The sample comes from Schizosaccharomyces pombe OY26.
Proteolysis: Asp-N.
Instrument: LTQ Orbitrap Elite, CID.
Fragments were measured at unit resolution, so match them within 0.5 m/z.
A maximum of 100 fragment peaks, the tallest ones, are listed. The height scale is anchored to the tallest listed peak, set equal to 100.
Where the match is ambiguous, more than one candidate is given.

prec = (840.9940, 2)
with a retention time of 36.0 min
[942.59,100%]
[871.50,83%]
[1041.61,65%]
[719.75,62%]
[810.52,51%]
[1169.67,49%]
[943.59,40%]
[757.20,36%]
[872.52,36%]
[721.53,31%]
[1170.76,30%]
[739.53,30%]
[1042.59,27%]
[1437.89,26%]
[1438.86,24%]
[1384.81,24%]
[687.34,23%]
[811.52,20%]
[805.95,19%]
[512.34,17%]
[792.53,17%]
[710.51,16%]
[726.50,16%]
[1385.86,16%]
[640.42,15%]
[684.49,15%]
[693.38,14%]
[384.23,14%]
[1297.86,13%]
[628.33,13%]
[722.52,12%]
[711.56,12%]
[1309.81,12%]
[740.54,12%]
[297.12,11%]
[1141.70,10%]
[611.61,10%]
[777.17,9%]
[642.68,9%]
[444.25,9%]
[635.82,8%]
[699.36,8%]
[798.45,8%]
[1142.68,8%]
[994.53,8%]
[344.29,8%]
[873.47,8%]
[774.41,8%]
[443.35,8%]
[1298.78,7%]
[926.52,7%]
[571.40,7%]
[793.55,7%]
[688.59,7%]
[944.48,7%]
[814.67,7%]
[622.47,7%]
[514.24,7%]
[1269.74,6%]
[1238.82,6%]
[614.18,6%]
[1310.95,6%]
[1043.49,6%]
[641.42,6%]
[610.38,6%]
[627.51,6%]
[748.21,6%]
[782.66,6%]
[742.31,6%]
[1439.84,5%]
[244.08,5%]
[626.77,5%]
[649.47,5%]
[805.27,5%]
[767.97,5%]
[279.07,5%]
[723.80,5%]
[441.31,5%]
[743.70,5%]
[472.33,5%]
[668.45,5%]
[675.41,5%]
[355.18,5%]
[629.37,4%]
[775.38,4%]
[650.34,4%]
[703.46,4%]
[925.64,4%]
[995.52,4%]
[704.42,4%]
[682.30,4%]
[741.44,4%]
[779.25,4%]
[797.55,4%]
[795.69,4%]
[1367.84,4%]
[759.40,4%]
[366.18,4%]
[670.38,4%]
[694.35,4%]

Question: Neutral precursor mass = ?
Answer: A neutral mass of 1679.973 Da follows from (m/z − 1.00728) × 2.

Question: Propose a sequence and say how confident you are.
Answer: APKSKKVAPSPFAQPK
Conf.: near certain
Next best: none close

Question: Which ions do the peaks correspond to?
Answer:
244.08,y2+
443.35,y4+
687.34,y6+
774.41,y7+
871.50,y8+
942.59,y9+
1041.61,y10+
1169.67,y11+
1297.86,y12+
649.47,y12++
1384.81,y13+
693.38,y13++
757.20,y14++
805.95,y15++
297.12,b3+
384.23,b4+
512.34,b5+
640.42,b6+
739.53,b7+
810.52,b8+
994.53,b10+
1238.82,b12+
1309.81,b13+
1437.89,b14+
719.75,b14++
355.18,y3-NH3+
670.38,y6-NH3+
1367.84,y13-NH3+
366.18,b4-H2O+
622.47,b6-H2O+
721.53,b7-H2O+
792.53,b8-H2O+
641.42,b6+ M+1
740.54,b7+ M+1
775.38,y7+ M+1
811.52,b8+ M+1
872.52,y8+ M+1
943.59,y9+ M+1
995.52,b10+ M+1
1042.59,y10+ M+1
1170.76,y11+ M+1
1298.78,y12+ M+1
1310.95,b13+ M+1
1385.86,y13+ M+1
1438.86,b14+ M+1

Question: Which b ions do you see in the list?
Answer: b3, b4, b5, b6, b7, b8, b10, b12, b13 and b14.

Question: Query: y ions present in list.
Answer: y2, y4, y6, y7, y8, y9, y10, y11, y12, y13, y14 and y15.

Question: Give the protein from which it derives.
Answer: Large ribosomal subunit protein eL8 (rpl8, O13672), residues 2 to 17.

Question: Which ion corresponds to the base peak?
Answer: You are looking at y9+ at m/z 942.59, which corresponds to the last 9 residues (APSPFAQPK), charge 1+.